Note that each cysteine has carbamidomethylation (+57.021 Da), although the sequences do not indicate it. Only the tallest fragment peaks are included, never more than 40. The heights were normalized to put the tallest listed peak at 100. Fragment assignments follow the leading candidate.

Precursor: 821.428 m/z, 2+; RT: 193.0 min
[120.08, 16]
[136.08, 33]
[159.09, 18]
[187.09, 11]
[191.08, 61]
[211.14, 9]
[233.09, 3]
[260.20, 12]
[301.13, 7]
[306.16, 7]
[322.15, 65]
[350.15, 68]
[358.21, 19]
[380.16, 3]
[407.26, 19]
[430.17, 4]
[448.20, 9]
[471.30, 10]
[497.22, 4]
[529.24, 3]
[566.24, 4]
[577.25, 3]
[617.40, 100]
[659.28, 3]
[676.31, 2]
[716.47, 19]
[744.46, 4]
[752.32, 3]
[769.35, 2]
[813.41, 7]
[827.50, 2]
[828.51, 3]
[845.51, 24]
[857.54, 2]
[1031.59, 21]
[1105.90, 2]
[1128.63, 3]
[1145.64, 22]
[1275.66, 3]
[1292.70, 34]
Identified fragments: 617.40 (y5), 350.15 (b2), 322.15 (a2), 1292.70 (y10), 136.08 (imm. Y), 845.51 (y7), 1145.64 (y9), 1031.59 (y8), 358.21 (int(PLF)), 407.26 (y3), 716.47 (y6), 159.09 (imm. W), 120.08 (imm. F), 260.20 (y2), 471.30 (int(PLFL)), 211.14 (int(PL)), 448.20 (int(WFN)), 301.13 (int(NW)), 430.17 (int(NWE)), 497.22 (b3), 529.24 (int(NWEV)), 827.50 (y7-H2O)
Peptide matches:
1. YWFNWEVPLFLK 99%
Modifications: none
Theoretical neutral mass: 1640.8391 Da
Intensity explained: 81%
Bond coverage: 8 of 11
Organism: Caenorhabditis elegans
Neutral mass: 1640.841 Da

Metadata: Source species: Caenorhabditis elegans. Sample conditions: material: whole worms; extract: tryptic digest of worm lysate. Proteins were subjected to digestion with trypsin. Data acquired on Q Exactive.